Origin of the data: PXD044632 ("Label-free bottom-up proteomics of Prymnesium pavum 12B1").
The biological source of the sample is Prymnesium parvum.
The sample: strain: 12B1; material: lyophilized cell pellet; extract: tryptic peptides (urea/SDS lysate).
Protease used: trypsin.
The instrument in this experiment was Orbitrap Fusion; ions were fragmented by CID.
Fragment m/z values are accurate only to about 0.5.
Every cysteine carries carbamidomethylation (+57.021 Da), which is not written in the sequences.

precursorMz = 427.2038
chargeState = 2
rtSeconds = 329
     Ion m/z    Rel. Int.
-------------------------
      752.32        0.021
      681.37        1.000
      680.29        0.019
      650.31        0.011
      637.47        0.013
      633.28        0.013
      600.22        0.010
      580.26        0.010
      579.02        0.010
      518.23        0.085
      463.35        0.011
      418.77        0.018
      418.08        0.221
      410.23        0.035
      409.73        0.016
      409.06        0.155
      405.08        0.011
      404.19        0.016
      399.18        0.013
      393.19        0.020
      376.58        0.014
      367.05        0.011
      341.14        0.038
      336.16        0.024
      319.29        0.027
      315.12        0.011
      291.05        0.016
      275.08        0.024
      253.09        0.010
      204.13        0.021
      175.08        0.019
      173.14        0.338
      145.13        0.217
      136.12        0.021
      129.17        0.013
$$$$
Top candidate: TAYNEAGK (confidence 0.99)
Mass error: -5.5 ppm; Share of listed intensity explained: 80%; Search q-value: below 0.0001; Source protein: Adenosylhomocysteinase (AB1Y20_009374, A0AB34K0J3); Taxon: Prymnesium parvum; Precursor neutral mass: 852.393 Da
What each peak is:
ion	m/z
y2	204.13
y3	275.08
y5	518.23
y6	681.37
y6²⁺	341.14
y7	752.32
b2	173.14
b3	336.16
b6	650.31
a2	145.13
parent-H2O²⁺	418.08
immonium Y	136.12